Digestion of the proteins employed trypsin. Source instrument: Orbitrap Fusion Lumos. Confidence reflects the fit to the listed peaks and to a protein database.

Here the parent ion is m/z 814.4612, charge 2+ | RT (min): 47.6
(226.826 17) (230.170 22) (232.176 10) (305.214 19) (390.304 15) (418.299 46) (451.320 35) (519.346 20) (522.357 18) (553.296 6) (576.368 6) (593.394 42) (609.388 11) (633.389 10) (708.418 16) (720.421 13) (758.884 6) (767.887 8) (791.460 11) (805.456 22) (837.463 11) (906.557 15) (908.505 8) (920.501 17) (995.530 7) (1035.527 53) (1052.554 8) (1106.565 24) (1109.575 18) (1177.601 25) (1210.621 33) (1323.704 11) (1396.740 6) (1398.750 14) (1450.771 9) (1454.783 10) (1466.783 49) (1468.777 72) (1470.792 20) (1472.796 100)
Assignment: (+304.21)-LTGGSAEDAAK(+304.21)
Estimated probability: 99%
Formula: C57[13C]14H120N14[15N]4O24 | Monoisotopic mass: 1626.9074 Da | Share of listed intensity explained: 55% | Bonds covered: 10 of 10 | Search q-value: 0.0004 | Measured neutral mass: 1626.908 Da | Stretches of unproven order: none
Assigned peaks:
ion	m/z
y1 +K(+304.21)	451.320
y2 +A	522.357
y3 +A	593.394
y4 +D	708.418
y5 +E	837.463
y6 +A	908.505
y7 +S	995.530
y8 +G	1052.554
y9 +G	1109.575
y10 +T	1210.621
b1 +(+304.21)-L	418.299
b2 +T	519.346
b3 +G	576.368
b4 +G	633.389
b5 +S	720.421
b6 +A	791.460
b7 +E	920.501
b8 +D	1035.527
b9 +A	1106.565
b10 +A	1177.601
a1	390.304
prec-H2O^2	805.456
tag ion	305.214